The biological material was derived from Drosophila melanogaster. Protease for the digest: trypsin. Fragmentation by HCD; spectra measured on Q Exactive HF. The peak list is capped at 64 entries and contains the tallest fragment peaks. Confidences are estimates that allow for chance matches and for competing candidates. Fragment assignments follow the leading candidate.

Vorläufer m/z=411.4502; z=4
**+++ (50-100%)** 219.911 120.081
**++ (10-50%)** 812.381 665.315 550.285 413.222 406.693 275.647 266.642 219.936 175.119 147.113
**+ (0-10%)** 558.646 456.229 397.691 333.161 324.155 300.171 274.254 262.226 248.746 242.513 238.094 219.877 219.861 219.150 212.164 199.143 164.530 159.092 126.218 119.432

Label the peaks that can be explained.
175.119 (y1 +R) | 413.222 (y3 +TH) | 550.285 (y4 +H) | 275.647 (y4(2+)) | 665.315 (y5 +D) | 333.161 (y5(2+)) | 812.381 (y6 +F) | 406.693 (y6(2+)) | 456.229 (y7(2+) +V) | 300.171 (b2 +LW) | 266.642 (y4-H2O(2+)) | 324.155 (y5-H2O(2+)) | 397.691 (y6-H2O(2+)) | 199.143 (VV internal) | 120.081 (immonium F) | 159.092 (immonium W)

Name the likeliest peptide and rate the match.
#1 LWSDMVVFDHTHR (confident, 99%)

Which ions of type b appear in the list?
b2.

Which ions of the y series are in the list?
y1, y3, y4, y5, y6 and y7.